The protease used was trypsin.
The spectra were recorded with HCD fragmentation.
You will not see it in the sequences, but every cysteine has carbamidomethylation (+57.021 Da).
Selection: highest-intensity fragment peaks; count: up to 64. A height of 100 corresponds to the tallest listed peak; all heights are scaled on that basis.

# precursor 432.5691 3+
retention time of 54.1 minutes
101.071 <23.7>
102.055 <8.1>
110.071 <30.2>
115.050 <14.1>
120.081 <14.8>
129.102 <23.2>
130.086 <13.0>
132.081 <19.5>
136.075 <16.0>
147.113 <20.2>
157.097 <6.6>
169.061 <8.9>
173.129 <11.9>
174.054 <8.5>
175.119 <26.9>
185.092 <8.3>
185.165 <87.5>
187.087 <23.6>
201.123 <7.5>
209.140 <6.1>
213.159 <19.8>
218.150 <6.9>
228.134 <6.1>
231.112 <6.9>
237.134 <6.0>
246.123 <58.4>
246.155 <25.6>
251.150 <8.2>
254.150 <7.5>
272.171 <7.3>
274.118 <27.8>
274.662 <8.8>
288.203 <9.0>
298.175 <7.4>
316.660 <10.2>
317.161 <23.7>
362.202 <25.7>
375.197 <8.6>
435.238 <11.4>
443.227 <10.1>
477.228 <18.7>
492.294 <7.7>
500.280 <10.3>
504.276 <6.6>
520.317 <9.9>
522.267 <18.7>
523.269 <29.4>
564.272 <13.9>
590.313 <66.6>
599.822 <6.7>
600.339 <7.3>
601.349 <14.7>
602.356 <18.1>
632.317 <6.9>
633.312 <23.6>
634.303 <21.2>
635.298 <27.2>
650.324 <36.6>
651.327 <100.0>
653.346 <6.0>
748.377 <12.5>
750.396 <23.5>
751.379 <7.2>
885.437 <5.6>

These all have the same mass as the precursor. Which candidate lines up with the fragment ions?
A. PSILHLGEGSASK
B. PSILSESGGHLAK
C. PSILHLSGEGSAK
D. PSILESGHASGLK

Candidate C, PSILHLSGEGSAK. Matching b and y ions: 9 for A, 7 for B, 12 for C and 6 for D.

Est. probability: 99%
Peaks accounted for:
y1: 147.113
y2: 218.150
y4: 362.202
y5²⁺: 246.123
y7: 635.298
y8: 748.377
y9: 885.437
y9²⁺: 443.227
y12²⁺: 599.822
b2: 185.092
b3: 298.175
b5²⁺: 274.662
y1-H2O: 129.102
y1-NH3: 130.086
y2-NH3: 201.123
a2: 157.097
immonium E: 102.055
immonium H: 110.071